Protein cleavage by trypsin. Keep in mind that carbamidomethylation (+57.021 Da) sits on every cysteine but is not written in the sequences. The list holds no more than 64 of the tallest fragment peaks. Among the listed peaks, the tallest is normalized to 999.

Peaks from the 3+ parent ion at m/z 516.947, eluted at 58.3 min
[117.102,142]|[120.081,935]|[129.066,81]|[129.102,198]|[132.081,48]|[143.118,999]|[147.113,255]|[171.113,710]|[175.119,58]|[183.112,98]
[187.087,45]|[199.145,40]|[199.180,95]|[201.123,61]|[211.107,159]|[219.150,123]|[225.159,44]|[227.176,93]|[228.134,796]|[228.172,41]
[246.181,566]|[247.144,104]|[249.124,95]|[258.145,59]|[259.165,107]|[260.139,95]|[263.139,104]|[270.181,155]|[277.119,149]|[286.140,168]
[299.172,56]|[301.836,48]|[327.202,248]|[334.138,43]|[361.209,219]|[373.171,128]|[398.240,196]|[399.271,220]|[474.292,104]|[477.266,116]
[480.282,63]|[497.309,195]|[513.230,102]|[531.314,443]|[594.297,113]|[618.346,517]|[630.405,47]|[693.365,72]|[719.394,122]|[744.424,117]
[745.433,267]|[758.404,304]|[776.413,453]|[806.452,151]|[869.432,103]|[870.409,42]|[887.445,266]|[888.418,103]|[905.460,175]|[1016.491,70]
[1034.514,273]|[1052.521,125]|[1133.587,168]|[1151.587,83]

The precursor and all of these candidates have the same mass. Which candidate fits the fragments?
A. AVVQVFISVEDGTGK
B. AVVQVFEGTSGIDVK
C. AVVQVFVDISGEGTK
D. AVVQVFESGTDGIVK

Answer: B
Matching the b and y ions to the spectrum gives 8 for A, 15 for B, 8 for C and 11 for D.

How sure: 99%
Labelled peaks: immonium F = 120.081, y1-18 = 129.102, a2 = 143.118, y1 = 147.113, b2 = 171.113, internal VV = 199.145, internal VF-28 = 219.150, internal VQ = 228.134, y2-18 = 228.172, y2 = 246.181, internal VF = 247.144, internal FE-28 = 249.124, internal SGI = 258.145, b3 = 270.181, internal FE = 277.119, internal GID = 286.140, internal VVQ = 327.202, internal FEG = 334.138, y3 = 361.209, internal SGID = 373.171, b4 = 398.240, y4 = 474.292, b5-17 = 480.282, b5 = 497.309, y5 = 531.314, y6 = 618.346, y7 = 719.394, y8-18 = 758.404, y8 = 776.413, y9-18 = 887.445, y9 = 905.460, y10-18 = 1034.514, y10 = 1052.521, y11-18 = 1133.587, y11 = 1151.587